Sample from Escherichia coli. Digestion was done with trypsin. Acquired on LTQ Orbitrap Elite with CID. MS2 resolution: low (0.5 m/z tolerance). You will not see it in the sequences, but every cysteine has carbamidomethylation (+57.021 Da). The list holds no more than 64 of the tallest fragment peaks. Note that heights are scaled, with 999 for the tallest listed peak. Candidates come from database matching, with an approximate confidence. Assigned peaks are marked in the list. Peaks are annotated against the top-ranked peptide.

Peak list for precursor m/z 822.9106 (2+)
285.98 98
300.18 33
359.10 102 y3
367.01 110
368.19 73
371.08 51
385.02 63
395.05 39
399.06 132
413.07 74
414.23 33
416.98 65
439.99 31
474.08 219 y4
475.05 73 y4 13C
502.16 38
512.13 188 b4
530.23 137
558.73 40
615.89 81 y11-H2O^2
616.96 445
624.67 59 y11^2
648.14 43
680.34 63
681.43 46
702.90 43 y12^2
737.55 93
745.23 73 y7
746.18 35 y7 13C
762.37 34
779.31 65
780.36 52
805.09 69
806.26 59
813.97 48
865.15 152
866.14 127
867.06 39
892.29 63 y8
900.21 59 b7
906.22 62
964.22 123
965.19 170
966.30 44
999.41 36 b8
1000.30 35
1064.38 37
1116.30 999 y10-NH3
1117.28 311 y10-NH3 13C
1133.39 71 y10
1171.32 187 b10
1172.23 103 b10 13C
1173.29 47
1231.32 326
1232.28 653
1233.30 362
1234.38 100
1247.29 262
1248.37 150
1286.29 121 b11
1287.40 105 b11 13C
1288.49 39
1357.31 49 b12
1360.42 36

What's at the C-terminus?
Arginine, i.e. R.

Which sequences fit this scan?
(-17.03)-QERDQLFVGDDAIR
Posterior probability: 90%

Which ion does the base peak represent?
For m/z 1116.30, the assignment is y10-NH3: the last 10 residues (QLFVGDDAIR), charge 1+ after loss of ammonia.

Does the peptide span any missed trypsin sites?
Missed cleavage count: 1; located after R3.

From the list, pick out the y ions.
y3, y4, y7, y8, y10, y11 and y12.